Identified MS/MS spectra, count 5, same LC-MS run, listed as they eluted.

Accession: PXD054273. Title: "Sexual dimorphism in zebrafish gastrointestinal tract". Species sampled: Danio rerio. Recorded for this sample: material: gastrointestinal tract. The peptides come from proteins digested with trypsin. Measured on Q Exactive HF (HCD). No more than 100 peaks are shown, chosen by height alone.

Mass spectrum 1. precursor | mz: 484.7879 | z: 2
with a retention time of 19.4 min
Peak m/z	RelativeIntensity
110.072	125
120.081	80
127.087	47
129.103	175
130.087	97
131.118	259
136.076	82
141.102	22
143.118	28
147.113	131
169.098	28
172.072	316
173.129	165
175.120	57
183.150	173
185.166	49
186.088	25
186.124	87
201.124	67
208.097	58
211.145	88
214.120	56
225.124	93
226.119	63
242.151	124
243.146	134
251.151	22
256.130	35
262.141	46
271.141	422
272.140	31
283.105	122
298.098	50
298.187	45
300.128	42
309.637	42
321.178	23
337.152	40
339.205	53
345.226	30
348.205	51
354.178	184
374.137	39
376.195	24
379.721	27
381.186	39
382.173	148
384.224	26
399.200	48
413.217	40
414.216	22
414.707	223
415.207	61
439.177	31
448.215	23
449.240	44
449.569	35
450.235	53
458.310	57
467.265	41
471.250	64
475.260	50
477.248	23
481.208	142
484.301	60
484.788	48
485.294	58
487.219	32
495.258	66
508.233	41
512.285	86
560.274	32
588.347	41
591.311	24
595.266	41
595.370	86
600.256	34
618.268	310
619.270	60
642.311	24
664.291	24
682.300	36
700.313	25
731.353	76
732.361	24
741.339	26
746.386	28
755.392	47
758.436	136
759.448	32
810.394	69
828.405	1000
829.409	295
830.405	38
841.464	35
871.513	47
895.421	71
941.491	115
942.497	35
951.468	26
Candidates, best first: {"PLYHLVAR": "85%"}
Identified fragments:
- H immonium, 110.072
- Y immonium, 136.076
- y1, 175.120
- a2, 183.150
- b2, 211.145
- y5²⁺, 298.187
- y3, 345.226
- y6²⁺, 379.721
- y4, 458.310
- prec²⁺, 484.788
- y5, 595.370
- y6, 758.436
- y7, 871.513

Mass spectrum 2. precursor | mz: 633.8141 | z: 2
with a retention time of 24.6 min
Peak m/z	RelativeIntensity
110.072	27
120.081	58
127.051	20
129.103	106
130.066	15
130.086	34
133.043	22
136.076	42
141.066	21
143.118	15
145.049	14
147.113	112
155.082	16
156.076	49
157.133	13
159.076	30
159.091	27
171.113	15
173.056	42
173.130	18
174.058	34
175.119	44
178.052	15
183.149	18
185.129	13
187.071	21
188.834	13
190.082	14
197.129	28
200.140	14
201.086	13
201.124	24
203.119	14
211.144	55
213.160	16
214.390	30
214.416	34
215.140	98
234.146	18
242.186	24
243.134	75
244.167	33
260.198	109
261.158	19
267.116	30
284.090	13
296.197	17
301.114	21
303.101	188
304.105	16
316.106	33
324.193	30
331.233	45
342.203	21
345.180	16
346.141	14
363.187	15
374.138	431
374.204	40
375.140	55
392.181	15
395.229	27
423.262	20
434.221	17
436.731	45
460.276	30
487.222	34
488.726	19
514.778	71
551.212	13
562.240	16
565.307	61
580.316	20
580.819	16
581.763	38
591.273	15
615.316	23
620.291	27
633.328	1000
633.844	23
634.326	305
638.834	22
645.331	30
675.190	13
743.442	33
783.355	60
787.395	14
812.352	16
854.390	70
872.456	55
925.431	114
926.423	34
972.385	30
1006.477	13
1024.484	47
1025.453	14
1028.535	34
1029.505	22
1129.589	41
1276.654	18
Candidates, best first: {"ELVAAYE[+57.0215]AESK": "90%"}
Identified fragments:
- y1-H2O, 129.103
- y1-NH3, 130.086
- Y immonium, 136.076
- y1, 147.113
- a2, 215.140
- y2, 234.146
- b2, 243.134
- b3-H2O, 324.193
- b3, 342.203
- y3-H2O, 345.180
- y3, 363.187
- y6²⁺, 392.181
- b4-H2O, 395.229
- y4, 434.221
- y5, 620.291
- y6, 783.355
- y7, 854.390
- y8, 925.431
- y9-H2O, 1006.477
- y9, 1024.484

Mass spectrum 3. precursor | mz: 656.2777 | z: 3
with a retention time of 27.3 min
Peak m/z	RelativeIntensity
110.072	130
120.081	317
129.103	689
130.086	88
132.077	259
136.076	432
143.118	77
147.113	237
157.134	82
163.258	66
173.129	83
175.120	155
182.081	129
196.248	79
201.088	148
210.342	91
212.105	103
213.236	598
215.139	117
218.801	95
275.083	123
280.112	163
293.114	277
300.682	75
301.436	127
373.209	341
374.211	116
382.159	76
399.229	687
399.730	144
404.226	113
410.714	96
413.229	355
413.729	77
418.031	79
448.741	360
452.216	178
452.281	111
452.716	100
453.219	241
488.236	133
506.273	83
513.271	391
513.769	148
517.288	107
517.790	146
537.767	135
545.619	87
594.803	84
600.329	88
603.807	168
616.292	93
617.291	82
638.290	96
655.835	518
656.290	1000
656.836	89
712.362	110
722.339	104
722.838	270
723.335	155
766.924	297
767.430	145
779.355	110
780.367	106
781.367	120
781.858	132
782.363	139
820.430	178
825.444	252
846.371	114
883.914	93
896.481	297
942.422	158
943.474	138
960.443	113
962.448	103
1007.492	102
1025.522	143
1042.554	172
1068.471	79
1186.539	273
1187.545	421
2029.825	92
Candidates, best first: {"NC[+57.0215]ESC[+57.0215]KPFYYQDPEK selected as M+2": "99%"}
Identified fragments:
- F immonium, 120.081
- y1-H2O, 129.103
- y1-NH3, 130.086
- Y immonium, 136.076
- y1, 147.113
- b2, 275.083
- y3, 373.209
- y3 13C, 374.211
- y4, 488.236
- y5, 616.292
- y5 13C, 617.291
- y6, 779.355
- y12²⁺, 781.367
- y7, 942.422
- y9, 1186.539
- y9 13C, 1187.545

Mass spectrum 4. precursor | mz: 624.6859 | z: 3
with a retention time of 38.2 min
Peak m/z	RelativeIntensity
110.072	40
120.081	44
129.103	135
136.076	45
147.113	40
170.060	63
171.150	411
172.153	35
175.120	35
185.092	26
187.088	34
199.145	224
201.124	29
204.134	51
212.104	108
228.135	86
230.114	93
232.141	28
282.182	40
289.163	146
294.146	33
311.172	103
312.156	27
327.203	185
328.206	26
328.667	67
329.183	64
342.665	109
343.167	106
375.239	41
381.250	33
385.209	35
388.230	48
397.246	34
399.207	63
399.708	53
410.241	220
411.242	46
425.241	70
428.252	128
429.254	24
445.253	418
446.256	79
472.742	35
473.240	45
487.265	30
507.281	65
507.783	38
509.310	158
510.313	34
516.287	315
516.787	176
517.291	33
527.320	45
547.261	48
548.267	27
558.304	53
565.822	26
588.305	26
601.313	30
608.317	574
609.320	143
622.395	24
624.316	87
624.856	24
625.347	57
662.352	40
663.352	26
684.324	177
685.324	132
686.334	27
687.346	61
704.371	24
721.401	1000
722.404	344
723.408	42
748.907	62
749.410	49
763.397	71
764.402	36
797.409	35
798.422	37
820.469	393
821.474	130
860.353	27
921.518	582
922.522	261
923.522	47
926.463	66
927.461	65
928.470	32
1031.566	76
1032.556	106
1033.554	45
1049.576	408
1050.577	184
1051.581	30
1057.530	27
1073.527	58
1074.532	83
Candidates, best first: {"KFVPTKIEQLEAGTPGR selected as M+1": "95%"}
Identified fragments:
- F immonium, 120.081
- y1, 175.120
- internal-AGT-H2O, 212.104
- b4-NH3²⁺, 228.135
- internal-AGT, 230.114
- y2, 232.141
- internal-PTK, 327.203
- internal-PTK 13C, 328.206
- b3, 375.239
- y5, 487.265
- b9-H2O²⁺, 527.320
- y6, 558.304
- y7, 687.346
- b13²⁺, 721.401
- y14²⁺, 748.907
- y14²⁺ 13C, 749.410
- b15²⁺, 820.469
- y10, 1057.530

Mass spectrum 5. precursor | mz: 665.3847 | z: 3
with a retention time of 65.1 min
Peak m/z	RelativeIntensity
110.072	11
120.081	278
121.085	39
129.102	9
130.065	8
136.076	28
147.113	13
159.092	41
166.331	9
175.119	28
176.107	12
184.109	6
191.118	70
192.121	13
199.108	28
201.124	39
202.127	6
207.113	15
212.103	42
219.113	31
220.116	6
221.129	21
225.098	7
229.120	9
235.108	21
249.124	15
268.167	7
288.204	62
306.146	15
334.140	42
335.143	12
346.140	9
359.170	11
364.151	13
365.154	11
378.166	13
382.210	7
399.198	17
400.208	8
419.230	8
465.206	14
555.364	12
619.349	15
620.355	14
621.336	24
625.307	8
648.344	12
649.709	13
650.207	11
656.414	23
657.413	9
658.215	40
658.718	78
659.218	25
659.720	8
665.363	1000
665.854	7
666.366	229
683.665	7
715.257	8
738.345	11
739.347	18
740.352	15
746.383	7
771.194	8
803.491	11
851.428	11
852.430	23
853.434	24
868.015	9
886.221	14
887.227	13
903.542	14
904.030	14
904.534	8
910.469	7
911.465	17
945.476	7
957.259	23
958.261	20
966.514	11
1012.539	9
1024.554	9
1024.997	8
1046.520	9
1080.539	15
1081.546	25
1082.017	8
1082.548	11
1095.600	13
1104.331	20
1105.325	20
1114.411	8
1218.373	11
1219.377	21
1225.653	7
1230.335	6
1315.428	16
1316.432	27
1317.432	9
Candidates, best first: {"TSAEALRPSVVNITGPLIR": "90%"}
Identified fragments:
- y1, 175.119
- y2, 288.204
- y5, 555.364
- y6, 656.414
- y6 13C, 657.413
- y15²⁺, 803.491
- y16²⁺, 868.015
- y17²⁺, 903.542
- b10, 1012.539
- b12, 1225.653